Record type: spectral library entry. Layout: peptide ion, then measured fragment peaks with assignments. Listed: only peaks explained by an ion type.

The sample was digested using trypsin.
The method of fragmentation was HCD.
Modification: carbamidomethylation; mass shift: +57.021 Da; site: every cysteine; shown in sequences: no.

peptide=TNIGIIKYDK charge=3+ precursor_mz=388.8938
#1 129.102 (100) "y1-H2O"
#2 130.087 (19) "y1-NH3"
#3 136.076 (47) "imm(Y)"
#4 147.113 (39) "y1"
#5 216.098 (9) "b2"
#6 418.748 (12) "y7 2+"
#7 425.203 (9) "y3"
#8 475.289 (8) "y8 2+"
#9 523.798 (9) "y9-NH3 2+"
#10 553.300 (10) "y4"
#11 666.384 (13) "y5"
#12 836.487 (22) "y7"
Confidence: very high

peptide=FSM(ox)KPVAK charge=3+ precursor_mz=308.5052
#1 120.081 (100) "imm(F)"
#2 129.102 (64) "y1-H2O"
#3 130.086 (24) "y1-NH3"
#4 147.113 (48) "y1"
#5 201.123 (11) "y2-NH3"
#6 207.113 (5) "a2"
#7 218.149 (10) "y2"
#8 313.205 (5) "y6-CH4SO 2+"
#9 345.202 (5) "y6 2+"
#10 356.720 (19) "y7-CH4SO 2+"
#11 388.720 (12) "y7 2+"
#12 414.270 (19) "y4"
#13 542.365 (14) "y5"
Confidence: very high

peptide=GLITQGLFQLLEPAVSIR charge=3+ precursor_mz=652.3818
#1 120.081 (24) "imm(F)"
#2 143.117 (14) "a2"
#3 169.098 (3) "internal PA"
#4 171.113 (5) "b2"
#5 175.119 (4) "y1"
#6 197.129 (2) "internal IT-H2O"
#7 215.138 (3) "internal IT"
#8 227.176 (3) "internal LI"
#9 230.113 (3) "internal TQ"
#10 242.148 (3) "internal QL"
#11 243.135 (4) "internal LE"
#12 261.160 (3) "internal LF"
#13 276.134 (8) "internal FQ"
#14 284.195 (4) "b3"
#15 318.181 (8) "internal GLF"
#16 321.700 (14) "y6 2+"
#17 375.236 (9) "y3"
#18 474.298 (7) "y4"
#19 545.337 (9) "y5"
#20 642.394 (100) "y6"
#21 683.406 (3) "b7"
#22 771.438 (42) "y7"
#23 884.516 (24) "y8"
#24 958.530 (9) "b9"
#25 997.595 (8) "y9"
#26 1071.609 (8) "b10"
#27 1272.721 (4) "y11"
Confidence: very high

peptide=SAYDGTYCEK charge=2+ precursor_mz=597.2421
#1 129.102 (11) "y1-H2O"
#2 130.086 (3) "y1-NH3"
#3 131.082 (44) "a2"
#4 136.076 (100) "imm(Y)"
#5 147.113 (6) "y1"
#6 159.076 (27) "b2"
#7 207.112 (8) "internal AY-CO"
#8 235.108 (2) "internal AY"
#9 251.103 (9) "internal YD-CO"
#10 258.145 (3) "y2-H2O"
#11 276.155 (5) "y2"
#12 279.097 (15) "internal YD"
#13 290.080 (3) "internal CE"
#14 304.129 (3) "b3-H2O"
#15 322.140 (3) "b3"
#16 418.176 (2) "y3-H2O"
#17 419.157 (5) "b4-H2O"
#18 436.185 (18) "y3"
#19 437.167 (4) "b4"
#20 599.249 (19) "y4"
#21 700.298 (8) "y5"
#22 739.307 (7) "y6-H2O"
#23 757.318 (56) "y6"
#24 854.332 (10) "y7-H2O"
#25 872.345 (60) "y7"
#26 1017.401 (5) "y8-H2O"
#27 1035.408 (37) "y8"
Confidence: very high